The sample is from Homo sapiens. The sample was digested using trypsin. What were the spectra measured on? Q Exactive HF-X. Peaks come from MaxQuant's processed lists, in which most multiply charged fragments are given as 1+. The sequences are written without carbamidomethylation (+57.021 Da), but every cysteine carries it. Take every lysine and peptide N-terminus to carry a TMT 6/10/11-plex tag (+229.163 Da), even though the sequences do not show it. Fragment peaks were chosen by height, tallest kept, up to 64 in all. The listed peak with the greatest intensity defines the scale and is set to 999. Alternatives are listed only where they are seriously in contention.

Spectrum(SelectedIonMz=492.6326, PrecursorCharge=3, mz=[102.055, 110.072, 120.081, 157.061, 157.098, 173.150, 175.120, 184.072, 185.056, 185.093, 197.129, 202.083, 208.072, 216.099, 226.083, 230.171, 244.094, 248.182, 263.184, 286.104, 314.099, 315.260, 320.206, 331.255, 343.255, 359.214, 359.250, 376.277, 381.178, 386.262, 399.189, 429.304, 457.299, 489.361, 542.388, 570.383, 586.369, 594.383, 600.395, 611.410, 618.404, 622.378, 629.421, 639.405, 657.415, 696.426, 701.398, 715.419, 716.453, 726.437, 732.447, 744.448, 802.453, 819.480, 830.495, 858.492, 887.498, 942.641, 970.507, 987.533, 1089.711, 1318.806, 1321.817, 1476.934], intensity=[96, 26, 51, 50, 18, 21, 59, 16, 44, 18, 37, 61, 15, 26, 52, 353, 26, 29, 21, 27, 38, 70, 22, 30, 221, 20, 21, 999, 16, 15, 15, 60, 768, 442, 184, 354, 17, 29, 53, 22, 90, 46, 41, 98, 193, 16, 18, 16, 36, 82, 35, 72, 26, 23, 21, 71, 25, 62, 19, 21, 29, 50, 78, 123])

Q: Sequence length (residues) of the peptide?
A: The peptide has 9 residues.

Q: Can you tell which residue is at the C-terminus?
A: K, that is, lysine.

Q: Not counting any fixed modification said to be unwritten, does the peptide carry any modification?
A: No, none.

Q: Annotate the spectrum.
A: imm E (102.055); internal SN-H2O (184.072); internal SN (202.083); internal NE-CO (216.099); internal NE-H2O (226.083); whole tag (230.171); internal NE (244.094); a1 (315.260); b1 (343.255); y1-NH3 (359.250); y1 (376.277); a2 (429.304); b2 (457.299); y2 (489.361); a3 (542.388); b3 (570.383); y3-H2O (600.395); y3 (618.404); a4 (629.421); b4-H2O (639.405); b4 (657.415); y4-NH3 (715.419); a5 (716.453); b5-H2O (726.437); y4 (732.447); b5 (744.448); y5-NH3 (802.453); y5 (819.480); a6 (830.495); b6 (858.492); b7-NH3 (970.507); b7 (987.533)

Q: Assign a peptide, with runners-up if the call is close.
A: LNLSSNELK - firm, 99%